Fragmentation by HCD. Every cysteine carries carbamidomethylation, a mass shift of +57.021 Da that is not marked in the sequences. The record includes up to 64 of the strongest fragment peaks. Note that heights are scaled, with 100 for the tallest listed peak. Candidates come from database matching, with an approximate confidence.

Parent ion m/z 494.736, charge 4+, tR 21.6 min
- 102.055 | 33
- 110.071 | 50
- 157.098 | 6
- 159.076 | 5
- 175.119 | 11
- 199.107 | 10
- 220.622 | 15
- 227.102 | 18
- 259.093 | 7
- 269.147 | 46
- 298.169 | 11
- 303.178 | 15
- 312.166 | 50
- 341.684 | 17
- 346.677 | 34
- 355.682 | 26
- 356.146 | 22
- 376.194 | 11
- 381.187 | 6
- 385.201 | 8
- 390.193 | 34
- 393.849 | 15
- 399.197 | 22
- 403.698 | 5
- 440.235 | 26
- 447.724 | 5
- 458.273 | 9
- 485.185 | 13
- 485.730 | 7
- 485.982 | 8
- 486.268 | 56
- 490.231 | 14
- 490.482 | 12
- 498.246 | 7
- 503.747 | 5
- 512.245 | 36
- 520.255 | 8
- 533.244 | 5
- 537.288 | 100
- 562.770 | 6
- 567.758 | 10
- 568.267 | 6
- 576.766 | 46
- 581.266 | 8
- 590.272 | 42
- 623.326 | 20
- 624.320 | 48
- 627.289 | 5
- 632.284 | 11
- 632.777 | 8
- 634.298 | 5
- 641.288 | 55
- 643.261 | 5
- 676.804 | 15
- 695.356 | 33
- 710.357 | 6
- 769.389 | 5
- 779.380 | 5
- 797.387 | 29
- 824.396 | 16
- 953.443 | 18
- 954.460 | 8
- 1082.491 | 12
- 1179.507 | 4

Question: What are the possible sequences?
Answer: RLSEHSSPEEEASPHQR
Confidence: 0.99

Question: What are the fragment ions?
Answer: 102.055 [imm(E)], 110.071 [imm(H)], 159.076 [internal AS], 175.119 [y1], 199.107 [internal PE-CO], 220.622 [y3²⁺], 227.102 [internal PE], 259.093 [internal EE], 269.147 [y4²⁺], 303.178 [y2], 312.166 [b5²⁺], 346.677 [b6-H2O²⁺], 355.682 [b6²⁺], 356.146 [internal PEE], 390.193 [b7-H2O²⁺], 393.849 [y10³⁺], 399.197 [b7²⁺], 403.698 [y7-H2O²⁺], 440.235 [y3], 447.724 [b8²⁺], 458.273 [a4], 485.185 [internal PEEE], 486.268 [b4], 490.231 [prec-H2O⁴⁺], 490.482 [prec-NH3⁴⁺], 512.245 [b9²⁺], 537.288 [y4], 567.758 [b10-H2O²⁺], 576.766 [b10²⁺], 581.266 [y10-H2O²⁺], 590.272 [y10²⁺], 623.326 [b5], 624.320 [y5], 632.284 [b11-H2O²⁺], 632.777 [b11-NH3²⁺], 641.288 [b11²⁺], 676.804 [b12²⁺], 695.356 [y6], 710.357 [b6], 769.389 [a7], 779.380 [b7-H2O], 797.387 [b7], 824.396 [y7], 953.443 [y8], 1082.491 [y9]